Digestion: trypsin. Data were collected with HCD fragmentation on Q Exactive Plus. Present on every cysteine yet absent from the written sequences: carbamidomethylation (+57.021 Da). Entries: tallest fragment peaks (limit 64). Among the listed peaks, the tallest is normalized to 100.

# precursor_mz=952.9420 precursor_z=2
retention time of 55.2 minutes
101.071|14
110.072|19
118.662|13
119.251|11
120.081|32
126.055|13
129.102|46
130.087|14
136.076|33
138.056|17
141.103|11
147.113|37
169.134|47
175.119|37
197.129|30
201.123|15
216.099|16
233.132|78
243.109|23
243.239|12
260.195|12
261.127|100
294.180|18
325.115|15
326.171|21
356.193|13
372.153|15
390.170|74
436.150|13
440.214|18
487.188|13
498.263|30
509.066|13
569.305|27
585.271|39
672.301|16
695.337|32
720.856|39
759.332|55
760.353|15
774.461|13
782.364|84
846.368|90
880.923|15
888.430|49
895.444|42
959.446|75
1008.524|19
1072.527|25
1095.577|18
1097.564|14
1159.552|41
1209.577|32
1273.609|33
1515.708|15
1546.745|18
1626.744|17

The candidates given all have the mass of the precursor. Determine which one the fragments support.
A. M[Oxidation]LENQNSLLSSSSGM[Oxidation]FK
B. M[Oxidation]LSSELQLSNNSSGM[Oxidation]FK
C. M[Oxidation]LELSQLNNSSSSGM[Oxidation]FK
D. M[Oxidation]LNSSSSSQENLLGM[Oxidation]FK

A, M[Oxidation]LENQNSLLSSSSGM[Oxidation]FK. Compare the matched b and y ions: 13 for A, 5 for B, 9 for C and 3 for D.

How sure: near certain
Annotation:
immonium Q: 101.071
immonium F: 120.081
y1-H2O: 129.102
y1-NH3: 130.087
y1: 147.113
b2-CH4SO: 197.129
internal-SL: 201.123
a2: 233.132
internal-NQ: 243.109
b2: 261.127
y2: 294.180
b3-CH4SO: 326.171
b3-H2O: 372.153
b3: 390.170
b4-CH4SO: 440.214
b4-NH3: 487.188
y5: 585.271
y6: 672.301
y7-CH4SO: 695.337
y7: 759.332
y8-CH4SO: 782.364
y8: 846.368
y9: 959.446
y10: 1072.527
y11: 1159.552
y12: 1273.609
y14: 1515.708
y15-H2O: 1626.744